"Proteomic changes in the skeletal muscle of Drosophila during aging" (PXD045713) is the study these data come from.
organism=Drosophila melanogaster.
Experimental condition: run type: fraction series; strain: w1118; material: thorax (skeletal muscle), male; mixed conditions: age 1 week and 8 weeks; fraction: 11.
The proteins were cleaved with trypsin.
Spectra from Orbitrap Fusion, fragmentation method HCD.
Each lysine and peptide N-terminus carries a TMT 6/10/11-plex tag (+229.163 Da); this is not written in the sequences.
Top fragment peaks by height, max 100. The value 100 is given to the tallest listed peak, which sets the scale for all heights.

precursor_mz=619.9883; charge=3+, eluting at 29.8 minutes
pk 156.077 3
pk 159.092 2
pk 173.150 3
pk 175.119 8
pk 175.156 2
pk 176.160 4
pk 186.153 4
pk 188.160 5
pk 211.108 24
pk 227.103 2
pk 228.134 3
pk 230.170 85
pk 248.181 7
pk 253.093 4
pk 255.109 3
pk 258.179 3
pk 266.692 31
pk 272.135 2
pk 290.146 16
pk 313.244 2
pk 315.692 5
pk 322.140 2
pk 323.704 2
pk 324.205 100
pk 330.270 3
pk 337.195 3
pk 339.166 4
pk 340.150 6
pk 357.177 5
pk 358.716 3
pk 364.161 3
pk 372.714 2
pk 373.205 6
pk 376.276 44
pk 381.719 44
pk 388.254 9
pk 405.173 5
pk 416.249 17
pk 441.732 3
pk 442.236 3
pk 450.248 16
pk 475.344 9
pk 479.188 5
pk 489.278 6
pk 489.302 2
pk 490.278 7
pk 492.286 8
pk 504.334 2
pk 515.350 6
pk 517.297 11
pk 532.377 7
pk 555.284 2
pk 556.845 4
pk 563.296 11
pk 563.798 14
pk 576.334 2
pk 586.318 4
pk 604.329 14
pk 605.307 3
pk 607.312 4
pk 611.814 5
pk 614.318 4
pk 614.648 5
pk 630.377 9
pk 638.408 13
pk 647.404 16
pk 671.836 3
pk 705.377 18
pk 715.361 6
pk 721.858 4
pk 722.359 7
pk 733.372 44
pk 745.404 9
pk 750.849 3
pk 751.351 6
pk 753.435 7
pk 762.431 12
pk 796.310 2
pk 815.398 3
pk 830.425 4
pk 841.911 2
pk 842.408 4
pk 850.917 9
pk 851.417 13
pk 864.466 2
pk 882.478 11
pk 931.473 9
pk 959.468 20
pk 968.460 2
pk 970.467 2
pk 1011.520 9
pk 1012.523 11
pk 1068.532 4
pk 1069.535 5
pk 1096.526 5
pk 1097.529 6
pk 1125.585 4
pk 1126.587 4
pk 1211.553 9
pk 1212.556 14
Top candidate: WTSEPEHDDRK
Est. probability: 0.99
Mods: only the fixed ones
Elemental formula: C75[13C]8H126N20[15N]2O26
Calculated mass: 1856.9423 Da
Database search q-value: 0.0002
Protein's organism: Drosophila melanogaster
Measured neutral mass: 1856.943 Da
Stretches of unproven order: none
Labelled peaks:
| m/z | ion |
|---|---|
| 159.092 | Imm-W |
| 227.103 | int(EP) |
| 230.170 | whole tag |
| 253.093 | int(HD) |
| 258.179 | y2-NH3²⁺ |
| 266.692 | y2²⁺ |
| 272.135 | int(DR) |
| 315.692 | y3-NH3²⁺ |
| 324.205 | y3²⁺ |
| 364.161 | int(PEH) |
| 372.714 | y4-H2O²⁺ |
| 373.205 | y4-NH3²⁺ |
| 376.276 | y1 |
| 381.719 | y4²⁺ |
| 388.254 | a1 |
| 416.249 | b1 |
| 441.732 | y5-NH3²⁺ |
| 442.236 | y5-NH3²⁺ M+1 |
| 450.248 | y5²⁺ |
| 479.188 | int(PEHD) |
| 489.302 | a2 |
| 515.350 | y2-NH3 |
| 517.297 | b2 |
| 532.377 | y2 |
| 563.296 | y7²⁺ |
| 563.798 | y7²⁺ M+1 |
| 576.334 | a3 |
| 586.318 | b3-H2O |
| 604.329 | b3 |
| 614.318 | parent-NH3³⁺ |
| 614.648 | parent-NH3³⁺ M+1 |
| 630.377 | y3-NH3 |
| 647.404 | y3 |
| 705.377 | a4 |
| 715.361 | b4-H2O |
| 721.858 | y10²⁺ |
| 733.372 | b4 |
| 745.404 | y4-NH3 |
| 762.431 | y4 |
| 830.425 | b5 |
| 931.473 | a6 |
| 959.468 | b6 |
| 1068.532 | a7 |
| 1069.535 | a7 M+1 |
| 1096.526 | b7 |
| 1097.529 | b7 M+1 |
| 1125.585 | y7 |
| 1126.587 | y7 M+1 |
| 1211.553 | b8 |